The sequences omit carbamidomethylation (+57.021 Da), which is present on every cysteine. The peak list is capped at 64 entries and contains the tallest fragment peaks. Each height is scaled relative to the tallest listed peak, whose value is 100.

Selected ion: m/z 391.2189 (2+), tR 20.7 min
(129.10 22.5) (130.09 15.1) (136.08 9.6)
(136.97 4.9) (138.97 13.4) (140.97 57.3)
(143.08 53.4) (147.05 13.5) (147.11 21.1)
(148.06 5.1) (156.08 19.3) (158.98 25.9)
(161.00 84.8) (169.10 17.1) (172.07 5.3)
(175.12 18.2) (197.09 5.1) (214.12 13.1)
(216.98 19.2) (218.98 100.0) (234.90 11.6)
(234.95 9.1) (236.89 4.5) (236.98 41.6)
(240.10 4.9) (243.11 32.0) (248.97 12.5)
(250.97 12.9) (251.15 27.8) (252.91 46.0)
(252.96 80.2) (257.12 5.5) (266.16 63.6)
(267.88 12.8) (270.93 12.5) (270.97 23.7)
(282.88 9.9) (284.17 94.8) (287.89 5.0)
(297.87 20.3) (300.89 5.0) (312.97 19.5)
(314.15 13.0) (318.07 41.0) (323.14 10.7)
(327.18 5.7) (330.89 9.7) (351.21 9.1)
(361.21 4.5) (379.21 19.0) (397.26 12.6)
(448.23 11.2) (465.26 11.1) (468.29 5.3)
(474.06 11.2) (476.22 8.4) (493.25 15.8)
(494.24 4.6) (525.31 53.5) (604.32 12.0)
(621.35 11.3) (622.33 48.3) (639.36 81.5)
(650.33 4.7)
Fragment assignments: 147.11 [y1+ +K], 284.17 [y2+ +H], 397.26 [y3+ +I], 468.29 [y4+ +A], 525.31 [y5+ +G], 639.36 [y6+ +N], 143.08 [b1+ +[Carbamyl]-V], 257.12 [b2+ +N], 314.15 [b3+ +G], 129.10 [y1-H2O+], 130.09 [y1-NH3+], 266.16 [y2-H2O+], 622.33 [y6-NH3+], 240.10 [b2-NH3+], 243.11 [internal NGA]
Best match: [Carbamyl]-VNGAIHK (highly likely)
Calculated mass: 780.4242 Da | Precursor mass error: -1.3 ppm | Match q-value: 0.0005

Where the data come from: Sample origin: Arabidopsis thaliana. Sample details: material: seedlings; genotype: expressing LTi6b-GFP; treatment: control bait LTi6b-GFP; time: 10 days old; extract: GFP-Trap immunoprecipitation, on-bead trypsin digest. For digestion, trypsin was used. Run on Q Exactive, fragmented with HCD.